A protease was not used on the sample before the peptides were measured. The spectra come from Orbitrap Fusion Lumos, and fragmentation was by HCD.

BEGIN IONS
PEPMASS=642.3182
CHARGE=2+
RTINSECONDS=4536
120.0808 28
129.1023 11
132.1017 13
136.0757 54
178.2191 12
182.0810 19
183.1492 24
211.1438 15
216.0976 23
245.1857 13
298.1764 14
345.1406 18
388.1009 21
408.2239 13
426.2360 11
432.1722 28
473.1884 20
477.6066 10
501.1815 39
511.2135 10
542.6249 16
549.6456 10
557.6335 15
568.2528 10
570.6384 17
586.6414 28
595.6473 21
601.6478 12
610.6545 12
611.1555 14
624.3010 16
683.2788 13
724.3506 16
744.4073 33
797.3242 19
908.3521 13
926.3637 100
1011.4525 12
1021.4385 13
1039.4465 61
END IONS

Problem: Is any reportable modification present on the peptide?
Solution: No modification to report.

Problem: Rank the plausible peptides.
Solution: HPDAFDNELIL [secure]

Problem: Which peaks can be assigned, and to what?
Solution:
| m/z | ion |
|---|---|
| 132.10 | y1 |
| 245.19 | y2 |
| 568.25 | b5 |
| 683.28 | b6 |
| 797.32 | b7 |
| 926.36 | b8 |
| 1039.45 | b9 |
| 908.35 | b8-H2O |
| 1021.44 | b9-H2O |
| 1011.45 | a9 |
| 120.08 | imm(F) |